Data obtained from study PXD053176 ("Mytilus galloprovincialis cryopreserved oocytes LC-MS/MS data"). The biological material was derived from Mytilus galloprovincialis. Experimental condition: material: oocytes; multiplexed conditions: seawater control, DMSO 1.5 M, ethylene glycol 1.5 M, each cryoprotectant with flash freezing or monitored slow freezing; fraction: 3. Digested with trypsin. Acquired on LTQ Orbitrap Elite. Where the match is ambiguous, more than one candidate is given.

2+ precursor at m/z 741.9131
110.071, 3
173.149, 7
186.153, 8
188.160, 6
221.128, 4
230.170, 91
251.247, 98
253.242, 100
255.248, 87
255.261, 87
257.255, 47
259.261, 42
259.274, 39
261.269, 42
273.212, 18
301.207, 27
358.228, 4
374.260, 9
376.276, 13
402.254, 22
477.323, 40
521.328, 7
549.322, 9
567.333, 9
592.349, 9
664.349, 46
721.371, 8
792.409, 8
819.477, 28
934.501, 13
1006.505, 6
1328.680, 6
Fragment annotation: y(1) +K[TMT6plex] at 376.276 | y(2) +T at 477.323 | y(3) +D at 592.349 | y(6) +GAV at 819.477 | y(7) +N[Deamidated] at 934.501 | b(1) +[TMT6plex]-A at 301.207 | b(2) +T at 402.254 | b(3) +F at 549.322 | b(4) +N[Deamidated] at 664.349 | b(5) +G at 721.371 | b(6) +A at 792.409 | b(8) +VD at 1006.505 | a(1) at 273.212 | a(2) at 374.260 | a(3) at 521.328 | whole tag at 230.170
Suggested sequence: [TMT6plex]-ATFN[Deamidated]GAVDTK[TMT6plex]
Confidence: very strong, 99%
Calculated monoisotopic mass: 1481.8132 Da
Precursor mass error: -1.0 ppm
Bond coverage: 9 of 9
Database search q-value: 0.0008
Neutral mass: 1481.812 Da
Residues the ladder does not order: none